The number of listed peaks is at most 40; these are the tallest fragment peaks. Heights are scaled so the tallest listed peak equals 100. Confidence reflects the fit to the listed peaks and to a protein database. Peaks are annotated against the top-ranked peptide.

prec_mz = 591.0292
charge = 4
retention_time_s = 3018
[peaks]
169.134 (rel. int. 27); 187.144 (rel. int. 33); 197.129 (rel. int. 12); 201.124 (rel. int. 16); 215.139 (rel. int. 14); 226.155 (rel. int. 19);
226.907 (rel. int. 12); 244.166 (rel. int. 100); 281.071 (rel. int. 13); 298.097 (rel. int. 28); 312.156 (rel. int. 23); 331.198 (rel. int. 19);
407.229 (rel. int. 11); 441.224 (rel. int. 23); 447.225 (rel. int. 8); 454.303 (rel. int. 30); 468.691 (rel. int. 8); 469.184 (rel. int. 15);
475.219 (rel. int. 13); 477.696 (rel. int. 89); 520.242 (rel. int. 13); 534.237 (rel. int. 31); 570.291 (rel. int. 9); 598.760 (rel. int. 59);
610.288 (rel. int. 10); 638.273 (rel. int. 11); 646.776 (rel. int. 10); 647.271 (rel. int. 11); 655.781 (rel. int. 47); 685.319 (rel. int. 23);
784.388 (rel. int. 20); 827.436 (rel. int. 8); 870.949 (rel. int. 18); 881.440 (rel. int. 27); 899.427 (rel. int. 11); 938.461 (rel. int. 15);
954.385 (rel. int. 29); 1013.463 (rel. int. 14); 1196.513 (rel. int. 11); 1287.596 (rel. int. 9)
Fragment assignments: 244.166 y(2) +PK; 407.229 y(3) +Y; 570.291 y(4) +Y; 685.319 y(5) +N(+0.98); 784.388 y(6) +V; 881.440 y(7) +P; 441.224 y(7)++; 938.461 y(8) +G; 298.097 b(2) +C(+57.02)H; 954.385 b(8); 477.696 b(8)++; 534.237 b(9)++ +I; 1196.513 b(10) +E; 598.760 b(10)++; 655.781 b(11)++ +N; 475.219 b(12)+++ +L; 226.155 y(2)-H2O; 468.691 b(8)-H2O++; 469.184 b(8)-NH3++; 646.776 b(11)-H2O++; 647.271 b(11)-NH3++; 169.134 int PV-CO; 197.129 int PV; 312.156 int PVN(+0.98)
Best match: C(+57.02)HGERQADIENLGPVN(+0.98)YYPK (0.99)
Mods: carbamidomethylation on C1 and deamidation on N16
Chemical formula: C102H153N29O34S
Calculated monoisotopic mass: 2360.0855 Da
Error: +0.9 ppm
Explained intensity: 74%
Bonds covered: 12 of 19
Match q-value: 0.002
Residues the ladder does not order: C1-H2, G3-D8, P19-K20

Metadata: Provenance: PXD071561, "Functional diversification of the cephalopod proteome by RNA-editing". In terms of species, the sample is from Doryteuthis pealeii. Digestion of the proteins employed trypsin. Fragmentation: HCD; instrument: Orbitrap Exploris 480.